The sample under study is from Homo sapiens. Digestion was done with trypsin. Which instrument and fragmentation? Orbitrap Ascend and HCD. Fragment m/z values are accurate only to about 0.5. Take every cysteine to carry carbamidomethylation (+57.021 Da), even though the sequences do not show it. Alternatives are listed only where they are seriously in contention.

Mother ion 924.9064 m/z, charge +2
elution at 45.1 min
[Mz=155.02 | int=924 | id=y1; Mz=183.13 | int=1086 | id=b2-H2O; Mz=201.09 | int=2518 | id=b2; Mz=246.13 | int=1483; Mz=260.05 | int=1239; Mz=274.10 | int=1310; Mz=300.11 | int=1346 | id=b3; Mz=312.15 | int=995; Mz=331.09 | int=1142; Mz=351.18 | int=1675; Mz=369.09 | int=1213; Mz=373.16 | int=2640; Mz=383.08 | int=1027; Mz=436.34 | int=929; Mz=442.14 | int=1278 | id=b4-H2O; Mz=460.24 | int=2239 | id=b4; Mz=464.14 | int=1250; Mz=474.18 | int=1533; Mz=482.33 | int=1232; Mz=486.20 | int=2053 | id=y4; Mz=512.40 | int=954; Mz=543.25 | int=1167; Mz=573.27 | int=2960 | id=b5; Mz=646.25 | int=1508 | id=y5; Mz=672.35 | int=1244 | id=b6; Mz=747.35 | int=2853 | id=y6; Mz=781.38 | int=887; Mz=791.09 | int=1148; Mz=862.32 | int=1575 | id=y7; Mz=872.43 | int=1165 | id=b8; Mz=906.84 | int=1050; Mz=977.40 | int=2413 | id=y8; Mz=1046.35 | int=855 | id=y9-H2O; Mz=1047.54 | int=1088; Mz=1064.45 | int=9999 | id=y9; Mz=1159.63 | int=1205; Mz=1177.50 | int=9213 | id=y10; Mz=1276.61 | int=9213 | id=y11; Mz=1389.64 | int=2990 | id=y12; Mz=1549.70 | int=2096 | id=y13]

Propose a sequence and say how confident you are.
EAVCIVLSDDTCSDEK(+8.01) (99%)

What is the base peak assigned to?
m/z 1064.45 = y9; the last 9 residues (SDDTCSDEK), charge 1+.

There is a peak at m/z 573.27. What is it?
The m/z 573.27 peak is b5, meaning the first 5 residues (EAVCI), charge 1+.

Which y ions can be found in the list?
y1, y4, y5, y6, y7, y8, y9, y10, y11, y12 and y13.

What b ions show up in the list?
b2, b3, b4, b5, b6 and b8.